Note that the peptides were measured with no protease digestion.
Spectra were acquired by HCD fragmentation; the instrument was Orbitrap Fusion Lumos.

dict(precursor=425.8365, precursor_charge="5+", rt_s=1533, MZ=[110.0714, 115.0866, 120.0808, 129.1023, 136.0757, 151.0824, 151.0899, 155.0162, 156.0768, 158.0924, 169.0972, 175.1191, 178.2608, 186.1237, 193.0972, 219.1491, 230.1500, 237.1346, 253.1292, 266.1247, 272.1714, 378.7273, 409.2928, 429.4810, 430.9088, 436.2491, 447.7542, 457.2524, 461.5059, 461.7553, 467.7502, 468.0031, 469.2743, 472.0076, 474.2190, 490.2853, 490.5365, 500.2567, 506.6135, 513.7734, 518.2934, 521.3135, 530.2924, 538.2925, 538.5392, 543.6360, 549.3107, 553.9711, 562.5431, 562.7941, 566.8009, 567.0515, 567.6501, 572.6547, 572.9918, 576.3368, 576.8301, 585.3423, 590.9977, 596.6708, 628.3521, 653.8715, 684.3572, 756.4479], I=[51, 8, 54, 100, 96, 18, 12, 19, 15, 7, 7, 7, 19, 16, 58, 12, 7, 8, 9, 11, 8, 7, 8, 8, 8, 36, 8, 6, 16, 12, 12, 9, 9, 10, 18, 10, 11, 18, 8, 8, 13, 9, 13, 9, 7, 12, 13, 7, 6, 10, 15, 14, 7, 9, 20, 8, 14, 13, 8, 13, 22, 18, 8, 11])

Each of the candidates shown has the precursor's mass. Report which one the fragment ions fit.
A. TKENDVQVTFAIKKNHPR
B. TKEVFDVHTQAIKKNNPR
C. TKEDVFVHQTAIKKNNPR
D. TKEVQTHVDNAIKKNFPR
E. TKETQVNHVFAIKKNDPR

It's C: TKEDVFVHQTAIKKNNPR. The b and y ion matches total 4 for A, 11 for B, 14 for C, 3 for D and 3 for E.

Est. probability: 99%
What each peak is: 120.0808 is imm F; 110.0714 is imm H; 436.2491 is y11^3; 628.3521 is y5; 474.2190 is b4; 500.2567 is y4; 653.8715 is y11^2; 576.8301 is y10-NH3^2; 585.3423 is y10^2; 518.2934 is y13^3; 756.4479 is y6; 521.3135 is y9^2; 469.2743 is y12^3; 576.3368 is y10-H2O^2; 272.1714 is y2; 158.0924 is y1-NH3; 230.1500 is b2; 175.1191 is y1; 378.7273 is y6^2